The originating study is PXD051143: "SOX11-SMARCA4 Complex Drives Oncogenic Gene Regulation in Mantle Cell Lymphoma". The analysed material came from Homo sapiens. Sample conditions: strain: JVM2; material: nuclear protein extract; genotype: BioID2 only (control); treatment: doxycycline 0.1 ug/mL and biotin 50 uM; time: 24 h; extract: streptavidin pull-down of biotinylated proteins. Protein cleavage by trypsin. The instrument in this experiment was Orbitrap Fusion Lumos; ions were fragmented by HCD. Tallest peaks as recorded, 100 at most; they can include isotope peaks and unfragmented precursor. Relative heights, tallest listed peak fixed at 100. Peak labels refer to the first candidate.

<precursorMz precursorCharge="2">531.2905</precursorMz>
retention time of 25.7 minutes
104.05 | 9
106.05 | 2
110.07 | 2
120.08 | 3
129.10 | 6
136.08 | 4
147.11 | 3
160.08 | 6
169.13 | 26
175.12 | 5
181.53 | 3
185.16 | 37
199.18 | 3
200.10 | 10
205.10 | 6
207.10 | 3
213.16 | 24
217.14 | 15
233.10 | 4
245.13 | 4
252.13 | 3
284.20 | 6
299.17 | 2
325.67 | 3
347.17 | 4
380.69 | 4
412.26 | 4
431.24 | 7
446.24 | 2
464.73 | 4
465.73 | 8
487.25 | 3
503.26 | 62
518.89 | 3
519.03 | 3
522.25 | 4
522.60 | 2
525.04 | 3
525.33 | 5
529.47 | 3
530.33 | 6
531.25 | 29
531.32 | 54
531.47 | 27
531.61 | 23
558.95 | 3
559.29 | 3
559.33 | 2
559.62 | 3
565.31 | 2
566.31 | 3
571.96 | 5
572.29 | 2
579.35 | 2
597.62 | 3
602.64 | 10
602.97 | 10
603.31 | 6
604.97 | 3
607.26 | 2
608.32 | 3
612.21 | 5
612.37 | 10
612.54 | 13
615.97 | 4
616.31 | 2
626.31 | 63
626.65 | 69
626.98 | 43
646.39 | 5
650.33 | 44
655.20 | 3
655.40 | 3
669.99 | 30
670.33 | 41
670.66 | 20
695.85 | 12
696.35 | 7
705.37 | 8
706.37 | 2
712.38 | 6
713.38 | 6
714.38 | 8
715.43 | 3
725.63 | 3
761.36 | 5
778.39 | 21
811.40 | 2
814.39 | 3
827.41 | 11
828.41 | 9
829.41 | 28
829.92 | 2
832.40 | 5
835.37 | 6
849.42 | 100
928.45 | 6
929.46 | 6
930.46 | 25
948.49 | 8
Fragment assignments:
mz,ion
175.12,y1+
503.26,y5+
252.13,y5++
650.33,y6+
325.67,y6++
778.39,y7+
849.42,y8+
948.49,y9+
213.16,b2+
284.20,b3+
412.26,b4+
559.33,b5+
761.36,y7-NH3+
380.69,y7-H2O++
832.40,y8-NH3+
185.16,a2+
299.17,VAQ internal
347.17,AQF internal
446.24,VAQF internal
120.08,immonium F
Hits:
1. LVAQFPSSGR - high
Modified residues: none | Molecular formula: C47H76N14O14 | Calculated monoisotopic mass: 1060.5665 Da | Bonds covered: 6 of 9 | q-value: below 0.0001 | Taxon: Homo sapiens | Observed mass: 1060.566 Da
Probably mixed in: MTDFDRFK (2+, m/z 530.25): y1+ 147.11, b2+ 233.10, y4+ 565.31, y5+ 712.38, y6+ 827.41, y7+ 928.45